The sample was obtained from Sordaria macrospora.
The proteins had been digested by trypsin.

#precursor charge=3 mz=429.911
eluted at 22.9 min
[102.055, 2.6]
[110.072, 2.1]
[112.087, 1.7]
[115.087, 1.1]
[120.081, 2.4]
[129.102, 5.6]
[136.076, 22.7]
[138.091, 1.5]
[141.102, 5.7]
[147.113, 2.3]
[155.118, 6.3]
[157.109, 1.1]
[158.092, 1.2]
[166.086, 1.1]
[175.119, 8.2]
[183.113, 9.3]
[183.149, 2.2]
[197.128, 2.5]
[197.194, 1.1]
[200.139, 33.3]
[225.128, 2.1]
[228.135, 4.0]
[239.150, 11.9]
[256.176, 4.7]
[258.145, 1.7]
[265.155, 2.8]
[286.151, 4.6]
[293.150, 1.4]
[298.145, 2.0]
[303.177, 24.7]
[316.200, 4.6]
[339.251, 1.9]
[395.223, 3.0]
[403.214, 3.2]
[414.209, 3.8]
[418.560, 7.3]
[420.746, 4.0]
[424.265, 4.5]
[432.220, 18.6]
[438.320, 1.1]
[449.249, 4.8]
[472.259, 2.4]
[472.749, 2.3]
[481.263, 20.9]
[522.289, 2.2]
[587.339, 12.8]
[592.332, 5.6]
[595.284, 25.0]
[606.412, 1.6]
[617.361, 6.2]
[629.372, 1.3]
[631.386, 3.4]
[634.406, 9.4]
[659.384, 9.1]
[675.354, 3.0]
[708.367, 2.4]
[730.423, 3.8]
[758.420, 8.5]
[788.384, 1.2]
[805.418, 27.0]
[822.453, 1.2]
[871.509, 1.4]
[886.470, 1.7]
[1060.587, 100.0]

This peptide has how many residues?
A total of 10 residues.

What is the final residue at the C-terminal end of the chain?
Arginine (R)

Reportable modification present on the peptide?
No, none.

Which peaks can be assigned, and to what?
ion	m/z
y1 +R	175.119
y2 +Q	303.177
y3 +E	432.220
y4 +Y	595.284
y4++	298.145
y5 +I	708.367
y6 +P	805.418
y6++	403.214
y7++ +R	481.263
y8 +V	1060.587
y9++ +L	587.339
b2 +NL	228.135
y1-H2O	157.109
y1-NH3	158.092
y2-NH3	286.151
y3-H2O	414.209
y7-H2O++	472.259
y7-NH3++	472.749
y8-NH3++	522.289
a2	200.139
internal-VR	256.176
imm. E	102.055
imm. R-NH3	112.087
imm. Y	136.076

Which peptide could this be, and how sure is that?
NLVRPIYEQR - 0.99

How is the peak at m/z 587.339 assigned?
At m/z 587.339 the ion is y9++, which denotes the last 9 residues (LVRPIYEQR), charge 2+.

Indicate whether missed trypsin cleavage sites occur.
It has none.

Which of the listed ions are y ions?
y1, y2, y3, y4, y5, y6, y7, y8 and y9.